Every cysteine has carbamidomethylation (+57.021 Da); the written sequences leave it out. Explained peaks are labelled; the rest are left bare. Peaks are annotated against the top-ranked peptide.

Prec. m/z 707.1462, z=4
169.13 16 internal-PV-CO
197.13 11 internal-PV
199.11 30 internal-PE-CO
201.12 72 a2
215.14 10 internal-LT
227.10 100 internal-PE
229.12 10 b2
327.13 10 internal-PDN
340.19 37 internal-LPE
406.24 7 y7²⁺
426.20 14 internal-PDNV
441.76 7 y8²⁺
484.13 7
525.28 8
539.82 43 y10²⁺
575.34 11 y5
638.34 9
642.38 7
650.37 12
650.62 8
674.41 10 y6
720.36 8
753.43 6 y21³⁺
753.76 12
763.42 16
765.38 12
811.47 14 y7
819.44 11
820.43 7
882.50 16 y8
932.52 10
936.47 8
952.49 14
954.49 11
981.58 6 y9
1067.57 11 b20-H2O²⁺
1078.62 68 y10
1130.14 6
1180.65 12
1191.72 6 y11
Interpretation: DLPEIPDNVKEGLTIIPVAHVSEVLK
ID confidence: 90%
Formula: C128H213N31O40 | Monoisotopic mass: 2824.5586 Da | Protein match: Lon protease (lon, Q5LQ83) | Position in protein: 740-765 | Species: Ruegeria pomeroyi | Stretches of unproven order: D1-L2, P3-I5, P6-I15, S22-K26

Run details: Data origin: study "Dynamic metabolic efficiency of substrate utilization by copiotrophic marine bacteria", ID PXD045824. The study's record names Alteromonas macleodii and Ruegeria pomeroyi DSS-3. Conditions of this sample: strain: DSS-3; material: cells; medium: acetate. Protease used: trypsin. The data come from Orbitrap Fusion.